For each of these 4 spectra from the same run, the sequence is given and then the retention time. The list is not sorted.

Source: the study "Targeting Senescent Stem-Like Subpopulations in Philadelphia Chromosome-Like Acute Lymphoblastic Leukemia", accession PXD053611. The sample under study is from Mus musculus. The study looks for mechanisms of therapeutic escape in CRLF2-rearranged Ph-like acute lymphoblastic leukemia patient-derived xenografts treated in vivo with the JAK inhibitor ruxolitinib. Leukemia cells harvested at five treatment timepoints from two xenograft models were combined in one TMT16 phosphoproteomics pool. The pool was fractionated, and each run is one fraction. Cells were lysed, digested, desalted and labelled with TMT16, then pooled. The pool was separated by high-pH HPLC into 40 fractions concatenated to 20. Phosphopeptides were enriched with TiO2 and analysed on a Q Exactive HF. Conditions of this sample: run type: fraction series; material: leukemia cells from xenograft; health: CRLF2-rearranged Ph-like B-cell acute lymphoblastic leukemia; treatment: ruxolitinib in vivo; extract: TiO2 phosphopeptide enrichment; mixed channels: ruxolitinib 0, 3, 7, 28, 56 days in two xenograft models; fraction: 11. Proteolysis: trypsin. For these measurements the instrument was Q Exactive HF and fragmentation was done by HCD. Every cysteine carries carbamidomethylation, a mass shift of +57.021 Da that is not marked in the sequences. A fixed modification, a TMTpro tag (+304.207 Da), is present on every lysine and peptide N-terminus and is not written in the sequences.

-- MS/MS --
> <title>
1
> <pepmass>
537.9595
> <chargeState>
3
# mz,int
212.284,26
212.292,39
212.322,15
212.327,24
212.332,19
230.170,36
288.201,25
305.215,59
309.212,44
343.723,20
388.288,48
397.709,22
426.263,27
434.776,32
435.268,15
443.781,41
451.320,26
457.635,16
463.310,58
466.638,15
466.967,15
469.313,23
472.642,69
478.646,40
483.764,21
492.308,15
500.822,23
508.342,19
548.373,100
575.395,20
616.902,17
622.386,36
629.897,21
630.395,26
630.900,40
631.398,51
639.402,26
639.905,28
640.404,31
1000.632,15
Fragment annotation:
mz,ion
451.320,y1 +K
548.373,y2 +P
309.212,b2^2 +RR
343.723,b3-H3PO4^2
483.764,b5-H3PO4^2
305.215,whole tag
Candidate: RRS[+79.9663]LS[+79.9663]PK, probability 99%
Elution time: 20.9 minutes

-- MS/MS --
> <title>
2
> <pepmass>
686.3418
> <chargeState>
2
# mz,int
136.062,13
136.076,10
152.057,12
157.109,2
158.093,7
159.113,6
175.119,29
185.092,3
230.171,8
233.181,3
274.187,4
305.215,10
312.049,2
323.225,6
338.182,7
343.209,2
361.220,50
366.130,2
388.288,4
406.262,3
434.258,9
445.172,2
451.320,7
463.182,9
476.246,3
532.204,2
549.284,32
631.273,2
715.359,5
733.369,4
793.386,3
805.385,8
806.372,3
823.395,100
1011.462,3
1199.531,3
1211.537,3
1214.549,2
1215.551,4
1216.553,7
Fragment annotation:
mz,ion
175.119,y1 +R
274.187,y2 +V
361.220,y3 +S
476.246,y4 +D
823.395,y7 +PSY
434.258,b1 +E
549.284,b2 +D
733.369,b4 +PS
1011.462,b6 +YD
157.109,y1-H2O
158.093,y1-NH3
343.209,y3-H2O
805.385,y7-H2O
806.372,y7-NH3
715.359,b4-H2O
406.262,a1
185.092,int. PS
366.130,int. SYD
463.182,int. DPSY
136.076,imm(Y)
305.215,whole tag
Candidate: EDPSYDSVR, probability 99%
Elution time: 22.5 minutes

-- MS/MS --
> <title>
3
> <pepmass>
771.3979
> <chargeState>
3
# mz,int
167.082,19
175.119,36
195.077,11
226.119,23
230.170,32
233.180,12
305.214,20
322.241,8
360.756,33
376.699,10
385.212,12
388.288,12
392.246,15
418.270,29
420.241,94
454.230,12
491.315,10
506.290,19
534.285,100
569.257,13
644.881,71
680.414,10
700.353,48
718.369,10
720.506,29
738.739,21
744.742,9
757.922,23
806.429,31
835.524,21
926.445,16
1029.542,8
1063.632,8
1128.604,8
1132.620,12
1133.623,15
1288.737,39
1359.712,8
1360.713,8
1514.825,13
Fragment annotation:
mz,ion
175.119,y1 +R
720.506,y3 +IK
360.756,y3^2
835.524,y4 +D
418.270,y4^2
644.881,y8^2
757.922,y10^2 +PE
420.241,b1 +D
534.285,b2 +N
700.353,b4-H3PO4
926.445,b6-H3PO4
392.246,a1
506.290,a2
738.739,precursor-H3PO4^3
226.119,int. PQ
454.230,int. PQLD
569.257,int. PQLDD
305.214,whole tag
Candidate: DNPS[+79.9663]PEPQLDDIKR, probability 99%
Elution time: 58.0 minutes

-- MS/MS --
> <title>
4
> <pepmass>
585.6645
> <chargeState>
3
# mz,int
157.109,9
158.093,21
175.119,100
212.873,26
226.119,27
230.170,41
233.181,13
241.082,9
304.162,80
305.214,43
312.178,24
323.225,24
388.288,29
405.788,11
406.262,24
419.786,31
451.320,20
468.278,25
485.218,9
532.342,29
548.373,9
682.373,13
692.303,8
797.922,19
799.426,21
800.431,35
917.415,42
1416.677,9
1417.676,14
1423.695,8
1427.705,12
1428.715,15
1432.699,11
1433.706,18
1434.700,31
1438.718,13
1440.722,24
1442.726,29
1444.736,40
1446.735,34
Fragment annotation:
mz,ion
175.119,y1 +R
304.162,y2 +E
692.303,y5 +MQE
917.415,y7 +PQ
406.262,b1 +T
419.786,b2^2 +K
532.342,b4^2 +PQ
157.109,y1-H2O
158.093,y1-NH3
485.218,int. PQMQ
305.214,whole tag
Candidate: TKPQMQEER, probability 99%
Elution time: 22.8 minutes